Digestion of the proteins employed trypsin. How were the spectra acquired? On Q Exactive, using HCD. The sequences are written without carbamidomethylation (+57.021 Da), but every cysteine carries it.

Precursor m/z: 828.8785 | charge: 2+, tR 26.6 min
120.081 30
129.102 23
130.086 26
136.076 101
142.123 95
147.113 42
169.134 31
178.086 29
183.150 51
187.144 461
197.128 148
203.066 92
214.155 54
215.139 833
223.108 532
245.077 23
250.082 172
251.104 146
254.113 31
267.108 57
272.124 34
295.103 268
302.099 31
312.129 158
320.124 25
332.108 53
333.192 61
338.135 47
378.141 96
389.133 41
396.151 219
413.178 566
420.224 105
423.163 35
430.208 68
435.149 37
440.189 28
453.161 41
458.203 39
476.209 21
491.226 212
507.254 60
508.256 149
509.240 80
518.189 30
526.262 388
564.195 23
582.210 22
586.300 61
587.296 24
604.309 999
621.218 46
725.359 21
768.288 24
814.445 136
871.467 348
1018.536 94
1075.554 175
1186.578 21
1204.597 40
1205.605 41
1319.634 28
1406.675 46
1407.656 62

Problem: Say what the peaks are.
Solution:
m/z 147.113: y1
m/z 333.192: y2
m/z 420.224: y3
m/z 507.254: y4
m/z 604.309: y5
m/z 814.445: y7
m/z 871.467: y8
m/z 1018.536: y9
m/z 1075.554: y10
m/z 1204.597: y11
m/z 1319.634: y12
m/z 251.104: b2
m/z 338.135: b3
m/z 453.161: b4
m/z 129.102: y1-18
m/z 130.086: y1-17
m/z 586.300: y5-18
m/z 1186.578: y11-18
m/z 320.124: b3-18
m/z 435.149: b4-18
m/z 564.195: b5-18
m/z 621.218: b6-18
m/z 768.288: b7-18
m/z 223.108: a2
m/z 203.066: int SD
m/z 245.077: int DE
m/z 254.113: int PSS-18
m/z 272.124: int PSS
m/z 302.099: int DEG
m/z 332.108: int SDE
m/z 389.133: int SDEG
m/z 458.203: int PSSW
m/z 120.081: imm(F)
m/z 136.076: imm(Y)
m/z 1205.605: y11 iso1

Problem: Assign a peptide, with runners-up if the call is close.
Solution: SYSDEGFGPIPSSWK
How sure: 99%

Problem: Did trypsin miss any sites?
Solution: Missed sites: 0.

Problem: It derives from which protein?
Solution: Subtilisin-like protease SBT1.7 (SBT1.7, O65351, Arabidopsis thaliana), residues 148 to 162; the same sequence is also encoded elsewhere (other genes: 3).

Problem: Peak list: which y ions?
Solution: y1, y2, y3, y4, y5, y7, y8, y9, y10, y11 and y12.